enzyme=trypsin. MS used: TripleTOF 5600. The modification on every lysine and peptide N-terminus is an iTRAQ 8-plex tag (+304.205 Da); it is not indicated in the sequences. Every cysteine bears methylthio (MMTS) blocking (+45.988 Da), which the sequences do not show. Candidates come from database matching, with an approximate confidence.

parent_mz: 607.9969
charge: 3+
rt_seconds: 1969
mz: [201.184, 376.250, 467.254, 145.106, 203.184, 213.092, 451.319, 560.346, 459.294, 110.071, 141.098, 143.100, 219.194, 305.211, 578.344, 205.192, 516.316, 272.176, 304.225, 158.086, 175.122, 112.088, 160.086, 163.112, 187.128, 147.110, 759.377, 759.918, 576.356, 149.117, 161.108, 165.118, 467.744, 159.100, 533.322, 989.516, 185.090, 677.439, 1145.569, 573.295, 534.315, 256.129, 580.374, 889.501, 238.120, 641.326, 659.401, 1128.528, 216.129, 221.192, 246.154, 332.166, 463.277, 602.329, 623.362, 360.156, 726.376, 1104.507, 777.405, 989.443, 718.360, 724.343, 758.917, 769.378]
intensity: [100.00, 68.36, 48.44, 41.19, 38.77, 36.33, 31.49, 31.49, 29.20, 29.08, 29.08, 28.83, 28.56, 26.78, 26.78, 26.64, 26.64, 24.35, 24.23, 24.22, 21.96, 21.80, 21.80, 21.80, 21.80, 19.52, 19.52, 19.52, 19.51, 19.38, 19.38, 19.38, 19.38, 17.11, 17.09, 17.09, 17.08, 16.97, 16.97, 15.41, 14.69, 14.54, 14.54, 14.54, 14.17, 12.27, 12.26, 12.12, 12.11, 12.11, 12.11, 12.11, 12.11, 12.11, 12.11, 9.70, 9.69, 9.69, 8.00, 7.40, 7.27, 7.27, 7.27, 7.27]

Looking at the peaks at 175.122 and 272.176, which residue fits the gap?
The peaks are 97.054 apart, matching proline (P) with residue mass 97.053.

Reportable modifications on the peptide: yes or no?
None to report.

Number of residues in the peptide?
13 residues.

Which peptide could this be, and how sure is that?
ATTVPDFQETRPR, 99%

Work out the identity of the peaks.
{"376.250": "b1", "467.254": "y7^2", "560.346": "b3-H2O", "459.294": "b2-H2O", "578.344": "b3", "272.176": "y2", "175.122": "y1", "112.088": "immonium R-NH3", "1145.569": "y9", "573.295": "y9^2", "889.501": "b6", "641.326": "y5-NH3", "659.401": "b4-H2O", "1128.528": "y9-NH3", "602.329": "precursor-NH3^3", "360.156": "internal PDF"}

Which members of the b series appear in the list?
b1, b3 and b6.

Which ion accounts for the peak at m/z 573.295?
mz=573.295; ion=y9^2; description=the last 9 residues (PDFQETRPR), charge 2+

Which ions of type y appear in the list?
y1, y2, y7 and y9.